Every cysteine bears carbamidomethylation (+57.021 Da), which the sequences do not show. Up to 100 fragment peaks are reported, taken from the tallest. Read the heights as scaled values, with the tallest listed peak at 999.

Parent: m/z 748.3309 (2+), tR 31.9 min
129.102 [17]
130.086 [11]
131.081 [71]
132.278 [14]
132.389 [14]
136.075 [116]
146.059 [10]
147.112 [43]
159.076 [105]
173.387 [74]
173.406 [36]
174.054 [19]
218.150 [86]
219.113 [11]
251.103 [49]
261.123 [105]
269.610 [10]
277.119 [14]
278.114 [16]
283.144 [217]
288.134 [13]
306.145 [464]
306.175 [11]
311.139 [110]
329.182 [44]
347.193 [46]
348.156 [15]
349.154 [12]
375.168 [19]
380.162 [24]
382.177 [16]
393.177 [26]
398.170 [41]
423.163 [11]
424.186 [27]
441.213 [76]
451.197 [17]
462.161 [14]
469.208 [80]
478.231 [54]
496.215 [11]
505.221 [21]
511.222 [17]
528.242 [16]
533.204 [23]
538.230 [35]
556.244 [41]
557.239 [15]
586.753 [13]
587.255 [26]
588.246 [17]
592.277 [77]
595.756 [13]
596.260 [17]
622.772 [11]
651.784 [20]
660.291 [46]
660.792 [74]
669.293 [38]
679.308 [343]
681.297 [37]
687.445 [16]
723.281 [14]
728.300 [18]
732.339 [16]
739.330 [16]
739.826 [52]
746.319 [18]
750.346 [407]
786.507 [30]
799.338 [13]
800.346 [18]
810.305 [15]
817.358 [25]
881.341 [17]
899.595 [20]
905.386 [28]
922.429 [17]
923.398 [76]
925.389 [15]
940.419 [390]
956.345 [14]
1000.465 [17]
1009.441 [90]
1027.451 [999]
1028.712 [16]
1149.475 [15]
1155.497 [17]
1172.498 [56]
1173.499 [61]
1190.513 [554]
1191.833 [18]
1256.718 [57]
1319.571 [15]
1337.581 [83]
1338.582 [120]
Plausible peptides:
* SAFYSW[Trp->Kynurenin]ASNMEAK | 0.90
Mods: oxidation to kynurenine on W6
Chemical formula: C66H94N16O22S
Monoisotopic mass: 1494.6449 Da
Bond coverage: 11 of 12
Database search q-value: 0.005
Protein match: cytochrome-c oxidase (ctaC2, A0A0D8FR91)
Location: 254-266
Taxon: Ferrimicrobium acidiphilum
Explained peaks:
129.102  y_1-H2O
130.086  y_1-NH3
131.081  a_2
136.075  imm(Y)
147.112  y_1
159.076  b_2
218.150  y_2
219.113  AF internal
251.103  YS internal
278.114  SW[Trp->Kynurenin] internal
283.144  FY-CO internal
288.134  b_3-H2O
306.145  b_3
311.139  FY internal
329.182  y_3-H2O
347.193  y_3
380.162  FYS-H2O internal
382.177  AFY internal
398.170  FYS internal
441.213  a_4
451.197  b_4-H2O
469.208  b_4
478.231  y_4
505.221  y_9-H2O^2+
528.242  a_5
538.230  b_5-H2O
556.244  b_5
586.753  y_10-H2O^2+
587.255  y_10-NH3^2+
588.246  FYSW[Trp->Kynurenin] internal
592.277  y_5
595.756  y_10^2+
596.260  y_10^2+ isotope
660.291  y_11-H2O^2+
660.792  y_11-H2O^2+ isotope
669.293  y_11^2+
679.308  y_6
728.300  b_6-H2O
732.339  y_7-H2O
739.330  precursor-H2O^2+
746.319  b_6
750.346  y_7
799.338  b_7-H2O
817.358  b_7
923.398  y_8-NH3
940.419  y_8
1009.441  y_9-H2O
1027.451  y_9
1149.475  b_10
1172.498  y_10-H2O
1173.499  y_10-NH3
1190.513  y_10
1319.571  y_11-H2O
1337.581  y_11
1338.582  y_11 isotope

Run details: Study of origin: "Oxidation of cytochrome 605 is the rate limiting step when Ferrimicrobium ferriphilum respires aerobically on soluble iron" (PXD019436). Organism of origin: Ferrimicrobium acidiphilum DSM 19497. Sample details: run type: fraction series; strain: DSM 19497; material: cells; fraction: basic reverse phase fraction 11. Protein cleavage by trypsin. Recorded with HCD fragmentation (instrument: Orbitrap Fusion).